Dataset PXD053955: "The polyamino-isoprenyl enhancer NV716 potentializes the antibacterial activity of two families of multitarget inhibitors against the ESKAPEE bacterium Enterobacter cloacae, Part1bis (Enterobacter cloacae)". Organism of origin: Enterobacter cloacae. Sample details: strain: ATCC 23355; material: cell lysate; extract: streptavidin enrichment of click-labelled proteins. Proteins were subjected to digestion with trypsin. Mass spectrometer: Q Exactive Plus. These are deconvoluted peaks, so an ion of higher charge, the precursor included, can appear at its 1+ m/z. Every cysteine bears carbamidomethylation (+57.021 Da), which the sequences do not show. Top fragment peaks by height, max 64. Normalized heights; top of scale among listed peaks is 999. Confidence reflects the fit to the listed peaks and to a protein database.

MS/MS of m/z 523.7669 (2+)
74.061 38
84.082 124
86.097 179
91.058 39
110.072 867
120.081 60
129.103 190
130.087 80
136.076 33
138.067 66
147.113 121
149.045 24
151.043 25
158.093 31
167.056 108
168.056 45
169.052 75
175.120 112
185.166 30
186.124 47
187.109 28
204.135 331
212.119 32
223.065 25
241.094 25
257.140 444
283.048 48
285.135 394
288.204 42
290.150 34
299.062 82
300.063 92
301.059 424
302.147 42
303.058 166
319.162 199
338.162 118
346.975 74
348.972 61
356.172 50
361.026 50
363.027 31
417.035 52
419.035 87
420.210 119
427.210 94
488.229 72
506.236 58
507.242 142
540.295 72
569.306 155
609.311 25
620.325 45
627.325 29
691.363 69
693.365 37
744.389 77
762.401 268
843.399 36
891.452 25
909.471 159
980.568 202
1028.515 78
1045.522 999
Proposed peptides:
1) HFAALSTN[Deamidated]GK (very high, 99%)
PTMs: deamidation on N8 | Chemical formula: C46H71N13O15 | Theoretical neutral mass: 1045.5193 Da | Precursor error: -0.0 ppm | From protein: Glucose-6-phosphate isomerase (pgi, A0A0M9IGD9) | Location: 239-248 | Species: Enterobacter cloacae
Interpreted peaks: 74.061 immonium T; 84.082 immonium K-NH3; 86.097 immonium L/I; 110.072 immonium H; 120.081 immonium F; 129.103 y1-H2O; 130.087 y1-NH3; 147.113 y1; 186.124 y2-H2O; 187.109 y2-NH3; 204.135 y2; 257.140 a2; 285.135 b2; 290.150 internal FAA; 319.162 y3; 338.162 b3-H2O; 356.172 b3; 420.210 y4; 427.210 b4; 507.242 y5; 540.295 b5; 609.311 b6-H2O; 620.325 y6; 627.325 b6; 691.363 y7; 744.389 y8-H2O; 762.401 y8; 843.399 b8; 891.452 y9-H2O; 909.471 y9